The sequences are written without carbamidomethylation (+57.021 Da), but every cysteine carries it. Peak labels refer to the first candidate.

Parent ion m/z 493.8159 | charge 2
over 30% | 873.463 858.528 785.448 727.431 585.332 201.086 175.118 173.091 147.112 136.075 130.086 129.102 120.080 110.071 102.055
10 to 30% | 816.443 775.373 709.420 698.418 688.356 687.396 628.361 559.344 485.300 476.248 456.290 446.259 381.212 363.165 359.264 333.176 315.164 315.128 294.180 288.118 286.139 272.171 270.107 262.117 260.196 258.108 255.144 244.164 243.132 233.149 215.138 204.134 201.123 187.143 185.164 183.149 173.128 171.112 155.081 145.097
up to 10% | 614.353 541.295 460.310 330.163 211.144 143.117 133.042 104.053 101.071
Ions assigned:
129.102 → y1-H2O+
130.086 → y1-NH3+
147.112 → y1+
260.196 → y2+
359.264 → y3+
460.310 → y4+
485.300 → p-NH3++
628.361 → b6+
709.420 → b7-H2O+
727.431 → b7+
858.528 → y8+
Peptide call: KGDILTVIK (confidence 0.99)
Modified residues: none
Elemental formula: C45H83N11O13
Monoisotopic mass: 985.6172 Da
Mass error: +0.1 ppm
Intensity explained: 26%
Source protein: Crk-like protein isoform X1 (LOC116308624, A0A6P8J5J2)
Residues: 125-133
Neutral mass: 985.617 Da
Residues the ladder does not order: G2-L5

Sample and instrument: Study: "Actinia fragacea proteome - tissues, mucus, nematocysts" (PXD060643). The biological source of the sample is Actinia fragacea. Experimental condition: extract: SDT buffer protein extract, trypsin digest. Peptides were produced with trypsin as the protease. Instrument = Q Exactive HF.